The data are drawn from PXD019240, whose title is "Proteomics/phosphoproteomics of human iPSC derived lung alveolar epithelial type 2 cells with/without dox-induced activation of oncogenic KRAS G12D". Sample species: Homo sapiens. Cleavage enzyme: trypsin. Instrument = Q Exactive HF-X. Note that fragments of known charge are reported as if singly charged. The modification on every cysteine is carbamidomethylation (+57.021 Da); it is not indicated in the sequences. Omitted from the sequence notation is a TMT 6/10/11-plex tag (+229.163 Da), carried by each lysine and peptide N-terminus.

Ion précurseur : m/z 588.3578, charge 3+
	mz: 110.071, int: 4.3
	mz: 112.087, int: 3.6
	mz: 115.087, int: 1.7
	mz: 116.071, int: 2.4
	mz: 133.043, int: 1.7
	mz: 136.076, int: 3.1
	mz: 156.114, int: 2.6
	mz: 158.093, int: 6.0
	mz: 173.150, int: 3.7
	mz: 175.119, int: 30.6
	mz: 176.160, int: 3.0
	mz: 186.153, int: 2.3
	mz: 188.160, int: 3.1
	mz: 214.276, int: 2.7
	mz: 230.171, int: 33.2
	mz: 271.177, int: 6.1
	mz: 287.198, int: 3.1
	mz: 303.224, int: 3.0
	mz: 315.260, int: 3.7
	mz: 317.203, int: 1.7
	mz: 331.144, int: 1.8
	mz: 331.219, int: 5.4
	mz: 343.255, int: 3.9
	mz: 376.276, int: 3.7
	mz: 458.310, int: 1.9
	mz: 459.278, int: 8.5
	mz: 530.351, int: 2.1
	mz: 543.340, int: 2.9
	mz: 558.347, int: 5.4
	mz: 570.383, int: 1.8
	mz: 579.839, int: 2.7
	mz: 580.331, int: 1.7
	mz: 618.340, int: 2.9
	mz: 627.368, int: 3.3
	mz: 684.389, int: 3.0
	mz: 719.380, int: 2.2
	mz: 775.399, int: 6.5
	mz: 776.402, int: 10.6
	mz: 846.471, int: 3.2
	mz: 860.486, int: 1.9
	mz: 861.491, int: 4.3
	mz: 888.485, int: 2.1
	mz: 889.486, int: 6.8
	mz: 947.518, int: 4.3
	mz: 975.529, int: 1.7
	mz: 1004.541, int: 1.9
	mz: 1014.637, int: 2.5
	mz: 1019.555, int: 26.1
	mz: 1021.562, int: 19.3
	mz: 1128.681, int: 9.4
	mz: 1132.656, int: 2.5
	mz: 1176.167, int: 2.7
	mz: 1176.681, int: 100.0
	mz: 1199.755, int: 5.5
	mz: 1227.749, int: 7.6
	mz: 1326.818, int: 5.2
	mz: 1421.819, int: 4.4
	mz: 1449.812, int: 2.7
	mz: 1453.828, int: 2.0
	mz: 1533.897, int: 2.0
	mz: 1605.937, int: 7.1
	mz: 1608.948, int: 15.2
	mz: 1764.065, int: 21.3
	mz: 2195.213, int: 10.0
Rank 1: IGQKENVVVYR
P(correct): 99%
Competing matches: none
Molecular formula: C74[13C]8H137N19[15N]2O21
Monoisotopic mass: 1762.0507 Da
Explained intensity: 25%
From protein: DNA excision repair protein ERCC-6-like (ERCC6L, Q2NKX8)
Protein positions: 573-583
Species: Homo sapiens
Precursor neutral mass: 1762.052 Da
Order not shown by the fragments: G2-E5, V9-Y10
Ion assignments:
112.087 imm. R-NH3
136.076 imm. Y
158.093 y1-NH3
175.119 y1
230.171 whole tag
315.260 a1
343.255 b1
1014.637 b5
1128.681 b6
1199.755 a7
1227.749 b7
1326.818 b8